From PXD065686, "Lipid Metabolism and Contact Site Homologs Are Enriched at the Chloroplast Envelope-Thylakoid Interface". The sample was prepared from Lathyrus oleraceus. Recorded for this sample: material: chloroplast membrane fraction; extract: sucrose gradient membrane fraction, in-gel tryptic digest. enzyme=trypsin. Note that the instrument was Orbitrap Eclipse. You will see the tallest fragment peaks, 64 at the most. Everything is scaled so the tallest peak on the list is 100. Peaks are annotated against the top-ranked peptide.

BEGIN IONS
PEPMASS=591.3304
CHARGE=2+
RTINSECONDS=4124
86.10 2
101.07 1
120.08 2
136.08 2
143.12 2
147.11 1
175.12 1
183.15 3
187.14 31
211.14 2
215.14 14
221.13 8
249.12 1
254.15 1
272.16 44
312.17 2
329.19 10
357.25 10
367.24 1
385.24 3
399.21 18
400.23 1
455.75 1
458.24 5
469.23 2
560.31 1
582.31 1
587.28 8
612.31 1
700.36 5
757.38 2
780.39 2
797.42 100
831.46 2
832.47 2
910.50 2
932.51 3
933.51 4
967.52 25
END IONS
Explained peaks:
175.12	y1 +R
329.19	y3 +PG
458.24	y4 +E
587.28	y5 +E
700.36	y6 +L
797.42	y7 +P
399.21	y7^2
910.50	y8 +L
455.75	y8^2
967.52	y9 +G
215.14	b2 +TL
272.16	b3 +G
385.24	b4 +L
312.17	y3-NH3
780.39	y7-NH3
254.15	b3-H2O
367.24	b4-H2O
932.51	b9-H2O
187.14	a2
357.25	a4
183.15	internal LP-CO
211.14	internal LP
469.23	internal PLEE
86.10	immonium L/I
Best hit: TLGLPLEEPGR, 0.99
Theoretical neutral mass: 1180.6452 Da | Mass error: +0.9 ppm | Bond coverage: 8 of 10 | Protein: Protein PLASTID TRANSCRIPTIONALLY ACTIVE 10 (KIW84_054056, A0A9D5AHM6) | Protein positions: 558-568 | Species: Pisum sativum